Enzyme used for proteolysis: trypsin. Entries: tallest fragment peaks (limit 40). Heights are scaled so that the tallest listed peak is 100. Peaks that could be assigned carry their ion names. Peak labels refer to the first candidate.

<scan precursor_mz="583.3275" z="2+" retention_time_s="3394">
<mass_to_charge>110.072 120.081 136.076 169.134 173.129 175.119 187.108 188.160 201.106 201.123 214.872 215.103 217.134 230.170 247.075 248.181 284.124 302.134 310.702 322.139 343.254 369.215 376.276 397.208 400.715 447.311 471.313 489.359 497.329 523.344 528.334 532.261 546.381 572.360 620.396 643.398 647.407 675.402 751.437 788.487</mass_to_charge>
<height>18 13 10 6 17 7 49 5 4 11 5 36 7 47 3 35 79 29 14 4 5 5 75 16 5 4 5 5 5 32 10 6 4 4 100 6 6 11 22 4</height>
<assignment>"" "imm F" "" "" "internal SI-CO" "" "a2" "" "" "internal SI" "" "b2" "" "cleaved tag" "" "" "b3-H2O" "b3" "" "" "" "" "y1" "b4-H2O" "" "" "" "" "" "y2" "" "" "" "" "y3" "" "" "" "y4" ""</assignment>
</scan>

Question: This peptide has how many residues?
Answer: It has 8 residues.

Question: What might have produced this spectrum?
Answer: DVSIMPFK(+229.16)
Estimated probability: 99%

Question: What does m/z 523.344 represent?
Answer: The ion at m/z 523.344 is y2, corresponding to the last 2 residues (FK), charge 1+.